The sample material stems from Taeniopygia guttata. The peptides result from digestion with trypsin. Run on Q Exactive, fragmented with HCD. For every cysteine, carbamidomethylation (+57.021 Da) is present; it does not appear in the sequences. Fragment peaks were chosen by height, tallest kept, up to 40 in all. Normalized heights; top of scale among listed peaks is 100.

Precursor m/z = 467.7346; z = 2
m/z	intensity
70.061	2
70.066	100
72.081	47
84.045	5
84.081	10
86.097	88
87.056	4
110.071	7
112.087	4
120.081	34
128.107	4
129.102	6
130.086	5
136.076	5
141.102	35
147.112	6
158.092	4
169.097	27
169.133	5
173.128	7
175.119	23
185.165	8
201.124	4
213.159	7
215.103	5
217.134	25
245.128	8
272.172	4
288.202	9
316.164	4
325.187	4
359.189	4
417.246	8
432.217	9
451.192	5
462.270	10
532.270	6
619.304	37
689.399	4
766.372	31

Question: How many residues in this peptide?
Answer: 8 residues in total.

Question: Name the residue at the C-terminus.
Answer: It is arginine (R).

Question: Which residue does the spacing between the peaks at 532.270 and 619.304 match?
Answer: The observed gap, 87.034, agrees with the residue mass of serine (S), 87.032.

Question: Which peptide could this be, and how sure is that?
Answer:
  APFSDELR (prob. 99%)

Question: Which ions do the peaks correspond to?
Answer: imm P at 70.066; imm E-H2O at 84.045; imm L/I at 86.097; imm R-NH3 at 112.087; imm F at 120.081; a2 at 141.102; y1-NH3 at 158.092; b2 at 169.097; y1 at 175.119; internal PF-CO at 217.134; internal PF at 245.128; y2 at 288.202; b3 at 316.164; y3 at 417.246; y7++ at 432.217; y4 at 532.270; y5 at 619.304; y6 at 766.372

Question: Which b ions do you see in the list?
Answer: b2 and b3.

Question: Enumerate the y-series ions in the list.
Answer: y1, y2, y3, y4, y5, y6 and y7.

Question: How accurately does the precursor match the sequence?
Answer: Compared with the calculated m/z (467.7351), the error amounts to -1.0 ppm.

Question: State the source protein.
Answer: Apolipoprotein A-I (B5G357), residues 187 to 194 (shared; other genes: 1).